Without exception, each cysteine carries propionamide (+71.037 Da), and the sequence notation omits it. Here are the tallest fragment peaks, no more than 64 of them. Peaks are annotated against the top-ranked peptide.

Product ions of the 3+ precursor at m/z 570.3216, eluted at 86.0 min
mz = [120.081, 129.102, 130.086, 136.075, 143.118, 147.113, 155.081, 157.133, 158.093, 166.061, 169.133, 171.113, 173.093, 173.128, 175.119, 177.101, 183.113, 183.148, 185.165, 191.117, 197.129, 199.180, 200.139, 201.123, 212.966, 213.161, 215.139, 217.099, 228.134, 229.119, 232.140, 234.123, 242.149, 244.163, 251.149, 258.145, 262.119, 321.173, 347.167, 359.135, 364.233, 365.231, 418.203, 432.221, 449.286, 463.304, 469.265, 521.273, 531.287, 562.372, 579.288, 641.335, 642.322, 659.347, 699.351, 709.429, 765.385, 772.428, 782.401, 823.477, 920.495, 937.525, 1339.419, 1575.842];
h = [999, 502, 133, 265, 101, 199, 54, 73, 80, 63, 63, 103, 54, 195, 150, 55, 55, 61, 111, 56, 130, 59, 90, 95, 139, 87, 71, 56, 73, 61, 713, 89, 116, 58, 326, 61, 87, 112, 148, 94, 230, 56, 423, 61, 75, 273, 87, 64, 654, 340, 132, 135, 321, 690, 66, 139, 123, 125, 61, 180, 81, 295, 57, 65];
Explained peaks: imm F at 120.081 | y1-NH3+ at 158.093 | y1+ at 175.119 | internal LV-CO at 185.165 | internal NL-CO at 200.139 | internal LV at 213.161 | internal NL at 228.134 | y2+ at 232.140 | internal FN-CO at 234.123 | internal LQ at 242.149 | b2+ at 251.149 | internal FN at 262.119 | y6-H2O++ at 321.173 | y3+ at 347.167 | b3+ at 364.233 | y4+ at 418.203 | internal HLVV at 449.286 | b4+ at 463.304 | b8++ at 469.265 | y5+ at 531.287 | b5+ at 562.372 | y6-H2O+ at 641.335 | y6-NH3+ at 642.322 | y6+ at 659.347 | b6+ at 709.429 | y7+ at 772.428 | b7+ at 823.477 | b8-NH3+ at 920.495 | b8+ at 937.525
First choice: IHLVVFNNLQLADGR
Estimated probability: 99%
Precursor mass error: +0.5 ppm
Share of listed intensity explained: 67%
Bond coverage: 13 of 14
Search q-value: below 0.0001
Observed mass: 1707.943 Da
Order not fixed by the main ion series: I1-H2

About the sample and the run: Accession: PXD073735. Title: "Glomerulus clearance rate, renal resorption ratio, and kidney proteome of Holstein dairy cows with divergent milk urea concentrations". Sample: Bos taurus. Sample details: strain: German Holstein; material: kidney cortex and medulla; medium: total mixed ration, 15% crude protein. Proteolysis: trypsin. For these measurements the instrument was Q Exactive HF.